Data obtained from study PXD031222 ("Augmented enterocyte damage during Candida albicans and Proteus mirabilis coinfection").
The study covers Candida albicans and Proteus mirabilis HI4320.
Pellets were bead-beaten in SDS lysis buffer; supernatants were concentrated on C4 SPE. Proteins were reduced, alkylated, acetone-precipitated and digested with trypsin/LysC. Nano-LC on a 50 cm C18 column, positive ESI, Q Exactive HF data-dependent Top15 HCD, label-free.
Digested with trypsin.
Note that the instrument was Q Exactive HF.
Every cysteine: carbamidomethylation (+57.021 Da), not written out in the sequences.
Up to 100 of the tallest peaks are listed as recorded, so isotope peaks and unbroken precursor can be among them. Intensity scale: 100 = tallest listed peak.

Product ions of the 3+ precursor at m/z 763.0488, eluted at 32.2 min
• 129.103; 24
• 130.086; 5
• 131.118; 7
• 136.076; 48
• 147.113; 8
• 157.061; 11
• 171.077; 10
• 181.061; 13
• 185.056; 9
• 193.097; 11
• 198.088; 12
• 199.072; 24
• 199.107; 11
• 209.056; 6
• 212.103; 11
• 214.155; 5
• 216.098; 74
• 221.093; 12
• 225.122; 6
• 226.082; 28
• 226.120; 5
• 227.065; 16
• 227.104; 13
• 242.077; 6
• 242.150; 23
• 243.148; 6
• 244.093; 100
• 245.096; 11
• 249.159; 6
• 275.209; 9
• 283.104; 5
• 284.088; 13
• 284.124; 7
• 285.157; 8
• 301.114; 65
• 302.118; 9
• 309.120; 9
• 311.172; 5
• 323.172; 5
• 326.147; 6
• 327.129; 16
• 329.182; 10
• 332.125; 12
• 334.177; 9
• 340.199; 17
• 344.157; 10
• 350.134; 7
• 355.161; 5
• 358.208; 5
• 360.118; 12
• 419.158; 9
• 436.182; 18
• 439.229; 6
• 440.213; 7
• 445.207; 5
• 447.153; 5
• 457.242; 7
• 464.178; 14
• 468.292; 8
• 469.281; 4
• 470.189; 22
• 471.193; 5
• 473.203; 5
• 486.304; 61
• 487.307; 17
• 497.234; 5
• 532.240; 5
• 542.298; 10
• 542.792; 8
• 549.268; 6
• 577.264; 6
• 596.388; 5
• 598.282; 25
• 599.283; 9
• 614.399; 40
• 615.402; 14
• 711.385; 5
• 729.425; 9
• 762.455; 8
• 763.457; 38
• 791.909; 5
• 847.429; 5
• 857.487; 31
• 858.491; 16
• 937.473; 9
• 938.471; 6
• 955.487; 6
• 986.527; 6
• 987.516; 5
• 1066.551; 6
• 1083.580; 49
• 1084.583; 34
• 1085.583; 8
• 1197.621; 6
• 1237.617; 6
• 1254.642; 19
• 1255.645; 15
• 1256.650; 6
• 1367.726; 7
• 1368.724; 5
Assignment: NEGYLQSQLGNPEGADKPNKK 0.99
Modifications: none
Formula: C97H155N29O35
Cleavages seen: 16 of 20
Protein match: Fructose-bisphosphate aldolase (fbaA, B4EUH9)
Protein's organism: Proteus mirabilis
Order taken from the database: N1-E2, S7-Q8, G14-A15, P18-N19
Peaks accounted for:
129.103  y(1)-H2O
130.086  y(1)-NH3
136.076  Imm-Y
147.113  y(1)
193.097  int(GY-CO)
199.107  int(PE-CO)
212.103  int(NP)
214.155  int(LQ-CO)
216.098  a(2)
221.093  int(GY)
226.082  b(2)-H2O
227.065  b(2)-NH3
227.104  int(PE)
242.150  int(LQ)
244.093  b(2)
245.096  b(2) 13C
275.209  y(2)
283.104  b(3)-H2O
284.088  b(3)-NH3
284.124  int(PEG)
285.157  int(LGN)
301.114  b(3)
302.118  b(3) 13C
311.172  int(LQS-H2O)
326.147  int(QSQ-H2O)
329.182  int(LQS)
332.125  int(EGY-H2O)
334.177  int(GYL)
340.199  int(KPN)
344.157  int(QSQ)
350.134  int(EGY)
355.161  int(PEGA)
436.182  a(4)
447.153  b(4)-NH3
457.242  int(LQSQ)
464.178  b(4)
468.292  y(4)-H2O
469.281  y(4)-NH3
470.189  int(PEGAD)
471.193  int(PEGAD) 13C
486.304  y(4)
487.307  y(4) 13C
542.298  y(10)^2
549.268  a(5)
577.264  b(5)
598.282  int(PEGADK)
599.283  int(PEGADK) 13C
614.399  y(5)
615.402  y(5) 13C
729.425  y(6)
791.909  y(15)^2
847.429  y(16)-NH3^2
857.487  y(8)
858.491  y(8) 13C
986.527  y(9)
1066.551  y(10)-NH3
1083.580  y(10)
1084.583  y(10) 13C
1085.583  y(10) 13C2
1197.621  y(11)
1237.617  y(12)-NH3
1254.642  y(12)
1255.645  y(12) 13C
1256.650  y(12) 13C2
1367.726  y(13)
1368.724  y(13) 13C